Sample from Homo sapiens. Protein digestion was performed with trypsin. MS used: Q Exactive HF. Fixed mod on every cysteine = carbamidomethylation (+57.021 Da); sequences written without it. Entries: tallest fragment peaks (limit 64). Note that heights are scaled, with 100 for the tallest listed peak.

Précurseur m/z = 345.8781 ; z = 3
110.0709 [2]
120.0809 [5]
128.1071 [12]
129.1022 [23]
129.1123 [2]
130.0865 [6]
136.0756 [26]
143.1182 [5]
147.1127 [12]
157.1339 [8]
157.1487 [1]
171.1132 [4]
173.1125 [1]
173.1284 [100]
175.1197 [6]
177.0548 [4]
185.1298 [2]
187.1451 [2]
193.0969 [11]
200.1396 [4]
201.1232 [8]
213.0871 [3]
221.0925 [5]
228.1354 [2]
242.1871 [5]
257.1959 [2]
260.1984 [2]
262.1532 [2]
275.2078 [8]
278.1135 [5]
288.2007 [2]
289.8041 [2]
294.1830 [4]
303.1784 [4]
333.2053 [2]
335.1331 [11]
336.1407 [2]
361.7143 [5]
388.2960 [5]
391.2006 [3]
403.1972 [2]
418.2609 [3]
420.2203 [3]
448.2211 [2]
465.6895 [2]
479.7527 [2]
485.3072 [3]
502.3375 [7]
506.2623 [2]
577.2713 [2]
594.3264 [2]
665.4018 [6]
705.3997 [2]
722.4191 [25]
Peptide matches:
1. SILGYNLKK [firm, 99%]
Elemental formula: C48H82N12O13
Explained intensity: 76%
Cleavages seen: 7 of 8
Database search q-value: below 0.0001
Assigned peaks:
129.1022  y_1-H2O
130.0865  y_1-NH3
136.0756  imm. Y
143.1182  int(LG-CO)
147.1127  y_1
171.1132  int(LG)
173.1284  a_2
193.0969  int(GY-CO)
200.1396  int(NL-CO)
201.1232  b_2
221.0925  int(GY)
228.1354  int(NL)
242.1871  int(LK)
257.1959  y_2-H2O
275.2078  y_2
278.1135  int(YN)
333.2053  y_5^2+
361.7143  y_6^2+
388.2960  y_3
391.2006  int(YNL)
418.2609  y_7^2+
448.2211  int(LGYN)
485.3072  y_4-NH3
502.3375  y_4
665.4018  y_5
705.3997  y_6-NH3
722.4191  y_6